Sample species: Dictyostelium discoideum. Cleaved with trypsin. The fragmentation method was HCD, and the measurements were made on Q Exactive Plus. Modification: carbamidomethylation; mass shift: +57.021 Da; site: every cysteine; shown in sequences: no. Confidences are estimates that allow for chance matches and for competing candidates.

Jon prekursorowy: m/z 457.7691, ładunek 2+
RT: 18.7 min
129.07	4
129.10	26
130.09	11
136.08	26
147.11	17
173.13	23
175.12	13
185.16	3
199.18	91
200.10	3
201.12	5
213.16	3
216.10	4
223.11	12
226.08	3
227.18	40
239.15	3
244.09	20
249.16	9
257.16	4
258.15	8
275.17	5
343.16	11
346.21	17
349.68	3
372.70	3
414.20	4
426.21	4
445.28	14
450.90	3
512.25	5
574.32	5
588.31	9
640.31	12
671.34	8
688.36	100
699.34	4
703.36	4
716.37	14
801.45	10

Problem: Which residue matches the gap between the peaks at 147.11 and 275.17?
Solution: gap=128.06; residue=glutamine (Q); residue mass=128.06

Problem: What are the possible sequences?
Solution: LINEVAQK
Assignment confidence: very high, 99%

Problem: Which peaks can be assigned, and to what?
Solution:
m/z 147.11: y1
m/z 275.17: y2
m/z 346.21: y3
m/z 445.28: y4
m/z 574.32: y5
m/z 688.36: y6
m/z 801.45: y7
m/z 227.18: b2
m/z 129.10: y1-H2O
m/z 130.09: y1-NH3
m/z 257.16: y2-H2O
m/z 258.15: y2-NH3
m/z 671.34: y6-NH3
m/z 199.18: a2
m/z 200.10: int(AQ)
m/z 216.10: int(NE-CO)
m/z 226.08: int(NE-H2O)
m/z 244.09: int(NE)
m/z 343.16: int(NEV)
m/z 414.20: int(NEVA)

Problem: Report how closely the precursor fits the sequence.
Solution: Calc. m/z 457.7689, error +0.4 ppm.

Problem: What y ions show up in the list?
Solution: y1, y2, y3, y4, y5, y6 and y7.

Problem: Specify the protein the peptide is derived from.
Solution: Probable threonine--tRNA ligase 1, cytoplasmic (thrS1, Q54J66), residues 195 to 202.